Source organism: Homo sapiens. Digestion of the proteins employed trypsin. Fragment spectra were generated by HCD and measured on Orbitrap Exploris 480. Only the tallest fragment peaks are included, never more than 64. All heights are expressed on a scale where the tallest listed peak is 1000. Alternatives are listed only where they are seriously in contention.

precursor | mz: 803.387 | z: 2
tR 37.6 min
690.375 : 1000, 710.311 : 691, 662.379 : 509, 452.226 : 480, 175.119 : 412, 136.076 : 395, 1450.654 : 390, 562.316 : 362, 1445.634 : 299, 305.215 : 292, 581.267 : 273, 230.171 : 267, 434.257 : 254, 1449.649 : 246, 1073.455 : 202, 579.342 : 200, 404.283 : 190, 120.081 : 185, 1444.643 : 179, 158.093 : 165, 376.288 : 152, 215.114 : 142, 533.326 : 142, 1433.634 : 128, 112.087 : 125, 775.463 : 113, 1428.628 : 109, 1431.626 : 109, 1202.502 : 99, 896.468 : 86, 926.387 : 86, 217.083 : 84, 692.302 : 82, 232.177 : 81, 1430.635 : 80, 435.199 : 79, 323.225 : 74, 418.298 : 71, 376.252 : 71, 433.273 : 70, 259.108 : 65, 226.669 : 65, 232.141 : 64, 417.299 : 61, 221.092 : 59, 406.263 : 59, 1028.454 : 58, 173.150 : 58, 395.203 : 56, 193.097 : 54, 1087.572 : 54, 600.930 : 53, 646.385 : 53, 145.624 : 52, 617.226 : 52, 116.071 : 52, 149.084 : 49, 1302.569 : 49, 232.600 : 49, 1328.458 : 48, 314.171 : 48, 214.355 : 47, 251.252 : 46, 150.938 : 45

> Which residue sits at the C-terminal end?
That is arginine (R).

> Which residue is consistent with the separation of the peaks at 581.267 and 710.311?
The peaks are 129.044 apart, matching glutamate (E) with residue mass 129.043.

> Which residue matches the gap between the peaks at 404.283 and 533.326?
Spacing 129.043 -> glutamate (E), residue mass 129.043.

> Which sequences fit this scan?
1. [+304.2071]-VEFTDEEGYGR - confident

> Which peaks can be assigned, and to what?
710.31  y6
662.38  b3-H2O
452.23  y4
175.12  y1
136.08  imm(Y)
305.22  tag ion
581.27  y5
1073.46  y9
404.28  b1
120.08  imm(F)
158.09  y1-NH3
376.29  a1
215.11  y2-NH3
533.33  b2
112.09  imm(R-NH3)
1202.50  y10
896.47  b5
926.39  y8
217.08  int(TD)
692.30  y6-H2O
435.20  y4-NH3
232.14  y2
221.09  int(GY)
395.20  y3
193.10  int(GY-CO)

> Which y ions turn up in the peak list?
y1, y2, y3, y4, y5, y6, y8, y9 and y10.

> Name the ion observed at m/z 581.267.
Identity of m/z 581.267: y5 - the last 5 residues (EGYGR), charge 1+.